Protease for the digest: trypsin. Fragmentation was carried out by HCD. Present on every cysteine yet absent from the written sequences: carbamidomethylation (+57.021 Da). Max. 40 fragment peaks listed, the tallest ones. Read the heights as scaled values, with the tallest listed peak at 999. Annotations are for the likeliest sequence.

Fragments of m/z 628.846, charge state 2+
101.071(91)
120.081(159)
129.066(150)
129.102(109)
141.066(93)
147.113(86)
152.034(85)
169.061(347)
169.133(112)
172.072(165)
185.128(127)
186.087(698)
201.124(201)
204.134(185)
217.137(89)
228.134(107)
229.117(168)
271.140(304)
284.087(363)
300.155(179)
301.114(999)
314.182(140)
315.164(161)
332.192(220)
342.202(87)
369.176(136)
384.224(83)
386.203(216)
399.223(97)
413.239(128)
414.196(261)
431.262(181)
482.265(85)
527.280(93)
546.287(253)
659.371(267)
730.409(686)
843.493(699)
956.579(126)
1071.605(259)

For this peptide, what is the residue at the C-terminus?
Lysine, written K.

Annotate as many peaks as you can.
y1: 147.113
y2: 204.134
y3: 332.192
y4: 431.262
y5: 546.287
y6: 659.371
y7: 730.409
y8: 843.493
y9: 956.579
y10: 1071.605
b2: 186.087
b3: 301.114
b4: 414.196
b5: 527.280
y1-18: 129.102
y3-18: 314.182
y3-17: 315.164
b2-17: 169.061
b3-17: 284.087
a4: 386.203
internal IA: 185.128
internal DI-28: 201.124
internal VQ: 228.134
internal DI: 229.117
internal ALD: 300.155
internal DII: 342.202
internal ALDV: 399.223
internal DIIA: 413.239
imm(Q): 101.071

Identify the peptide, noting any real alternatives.
GQDIIALDVQGK
P(correct): 99%

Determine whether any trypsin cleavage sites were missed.
Missed cleavages: none.